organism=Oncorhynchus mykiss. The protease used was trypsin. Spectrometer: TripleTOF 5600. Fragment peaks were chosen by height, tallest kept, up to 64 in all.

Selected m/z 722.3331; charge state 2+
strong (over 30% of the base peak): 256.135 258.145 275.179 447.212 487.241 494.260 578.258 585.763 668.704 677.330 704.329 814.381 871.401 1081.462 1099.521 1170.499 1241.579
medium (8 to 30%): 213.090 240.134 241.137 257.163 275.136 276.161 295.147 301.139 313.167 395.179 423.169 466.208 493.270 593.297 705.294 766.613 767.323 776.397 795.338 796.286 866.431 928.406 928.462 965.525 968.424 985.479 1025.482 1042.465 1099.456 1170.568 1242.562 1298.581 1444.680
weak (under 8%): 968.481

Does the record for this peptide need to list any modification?
Nope.

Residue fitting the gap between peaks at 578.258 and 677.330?
Gap of 99.072 observed, consistent with residue mass 99.068 for valine (V).

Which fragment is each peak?
447.212: y4
578.258: y5
677.330: y6
814.381: y7
871.401: y8
928.406: y9
1042.465: y11
1170.499: y13
585.763: y13(2+)
1241.579: y14
767.323: b10
258.145: y2-H2O
968.424: y10-NH3
1081.462: y12-H2O

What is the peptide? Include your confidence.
{"TTAAGGGGGHVMGNEK": "99%"}

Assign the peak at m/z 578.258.
At m/z 578.258: y5, corresponding to the last 5 residues (MGNEK), charge 1+.

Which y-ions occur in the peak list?
y4, y5, y6, y7, y8, y9, y11, y13 and y14.